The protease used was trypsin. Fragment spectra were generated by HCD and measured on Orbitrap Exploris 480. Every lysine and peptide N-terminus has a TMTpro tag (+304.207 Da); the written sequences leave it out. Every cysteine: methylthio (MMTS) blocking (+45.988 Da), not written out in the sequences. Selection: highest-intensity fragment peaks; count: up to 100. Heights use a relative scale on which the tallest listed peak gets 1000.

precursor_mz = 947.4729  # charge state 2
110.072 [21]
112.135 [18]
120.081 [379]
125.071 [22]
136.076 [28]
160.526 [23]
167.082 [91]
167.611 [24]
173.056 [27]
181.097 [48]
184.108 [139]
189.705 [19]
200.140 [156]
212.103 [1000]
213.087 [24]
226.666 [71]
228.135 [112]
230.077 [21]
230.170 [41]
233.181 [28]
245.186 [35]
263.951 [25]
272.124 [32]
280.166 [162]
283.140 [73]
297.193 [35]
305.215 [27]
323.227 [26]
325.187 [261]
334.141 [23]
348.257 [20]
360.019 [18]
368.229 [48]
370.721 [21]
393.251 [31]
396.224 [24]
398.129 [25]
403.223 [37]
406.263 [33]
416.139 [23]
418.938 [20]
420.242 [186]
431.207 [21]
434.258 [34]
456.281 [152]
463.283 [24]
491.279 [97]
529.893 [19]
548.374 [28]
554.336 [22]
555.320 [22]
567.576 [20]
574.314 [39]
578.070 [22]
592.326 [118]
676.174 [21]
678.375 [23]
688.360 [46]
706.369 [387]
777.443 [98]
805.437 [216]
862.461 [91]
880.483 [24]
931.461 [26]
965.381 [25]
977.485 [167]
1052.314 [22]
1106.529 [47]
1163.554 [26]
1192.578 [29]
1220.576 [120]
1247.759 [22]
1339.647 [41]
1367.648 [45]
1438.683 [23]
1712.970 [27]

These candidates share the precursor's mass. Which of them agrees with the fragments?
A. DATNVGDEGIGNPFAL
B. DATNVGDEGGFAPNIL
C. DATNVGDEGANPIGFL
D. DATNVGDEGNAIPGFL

Candidate B: DATNVGDEGGFAPNIL. How many b and y ions match? 9 for A, 14 for B, 9 for C and 9 for D.

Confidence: firm
Identified fragments:
| m/z | ion |
|---|---|
| 120.081 | immonium F |
| 245.186 | y2 |
| 272.124 | int(VGD) |
| 283.140 | int(APN) |
| 305.215 | tag ion |
| 325.187 | int(PNI) |
| 396.224 | int(APNI) |
| 420.242 | b1 |
| 456.281 | y4 |
| 463.283 | a2 |
| 491.279 | b2 |
| 574.314 | b3-H2O |
| 592.326 | b3 |
| 678.375 | a4 |
| 688.360 | b4-H2O |
| 706.369 | b4 |
| 777.443 | a5 |
| 805.437 | b5 |
| 862.461 | b6 |
| 977.485 | b7 |
| 1106.529 | b8 |
| 1163.554 | b9 |
| 1192.578 | a10 |
| 1220.576 | b10 |
| 1339.647 | a11 |
| 1367.648 | b11 |
| 1438.683 | b12 |